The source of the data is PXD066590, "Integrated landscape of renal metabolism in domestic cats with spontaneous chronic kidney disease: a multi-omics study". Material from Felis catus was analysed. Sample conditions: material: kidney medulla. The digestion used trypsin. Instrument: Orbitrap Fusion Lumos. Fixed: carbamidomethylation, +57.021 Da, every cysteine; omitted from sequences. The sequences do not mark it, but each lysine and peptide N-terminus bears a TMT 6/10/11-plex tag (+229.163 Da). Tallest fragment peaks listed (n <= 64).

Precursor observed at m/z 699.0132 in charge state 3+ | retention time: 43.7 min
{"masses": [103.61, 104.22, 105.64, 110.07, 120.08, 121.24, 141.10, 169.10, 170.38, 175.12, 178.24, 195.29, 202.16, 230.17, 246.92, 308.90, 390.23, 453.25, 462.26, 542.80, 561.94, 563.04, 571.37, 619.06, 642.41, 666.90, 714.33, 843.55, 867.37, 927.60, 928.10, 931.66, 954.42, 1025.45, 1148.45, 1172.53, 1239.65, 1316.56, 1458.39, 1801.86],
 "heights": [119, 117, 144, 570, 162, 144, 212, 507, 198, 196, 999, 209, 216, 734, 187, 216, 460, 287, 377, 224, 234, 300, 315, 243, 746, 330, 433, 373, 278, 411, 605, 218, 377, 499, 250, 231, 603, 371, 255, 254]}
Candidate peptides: {"LVEAHGSFASATCTVCR": "confident, 99%"}
Modified residues: only the fixed ones | Calculated mass: 2094.0189 Da | Bond coverage: 8 of 16 | Protein's organism: Felis catus
Peak annotations: y1 175.12; y7 867.37; y8 954.42; y9 1025.45; y10 1172.53; y12 1316.56; b3 571.37; b4 642.41; b5++ 390.23; b7++ 462.26; b7-H2O++ 453.25; immonium H 110.07; immonium F 120.08; cleaved tag 230.17